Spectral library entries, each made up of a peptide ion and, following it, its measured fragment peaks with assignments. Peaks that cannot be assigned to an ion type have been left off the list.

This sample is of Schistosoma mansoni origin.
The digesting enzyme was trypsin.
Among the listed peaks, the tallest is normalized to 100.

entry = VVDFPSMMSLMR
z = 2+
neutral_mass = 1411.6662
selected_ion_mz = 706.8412
idx	mass/charge	abundance	label
1	104.053	2	imm M
2	120.081	25	imm F
3	158.093	2	y1-NH3
4	171.149	35	a2
5	175.119	9	y1
6	183.112	3	internal-SL-H2O
7	185.092	4	internal-PS
8	199.144	15	b2
9	201.123	2	internal-SL
10	314.170	31	b3
11	637.314	6	y5
12	855.385	6	y7
13	952.439	100	y8
14	1099.511	9	y9
15	1214.530	35	y10
END
Chance of being right: 99%

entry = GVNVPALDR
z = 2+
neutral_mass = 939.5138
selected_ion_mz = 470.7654
idx	mass/charge	abundance	label
1	86.097	40	imm L/I
2	87.056	17	imm N
3	88.040	6	imm D
4	129.102	37	a2
5	141.102	2	internal-PA-CO
6	157.097	19	b2
7	169.097	8	internal-PA
8	175.119	19	y1
9	186.124	14	internal-VN-CO
10	214.119	2	internal-VN
11	271.140	34	b3
12	282.182	3	internal-PAL
13	290.146	1	y2
14	386.204	1	y3-NH3
15	397.209	3	internal-PALD
16	450.232	5	b5-NH3
17	474.267	5	y4
18	553.309	1	y5-H2O
19	554.294	5	y5-NH3
20	571.320	100	y5
21	670.389	8	y6
22	767.407	1	y7-NH3
23	784.435	12	y7
END
Chance of being right: 99%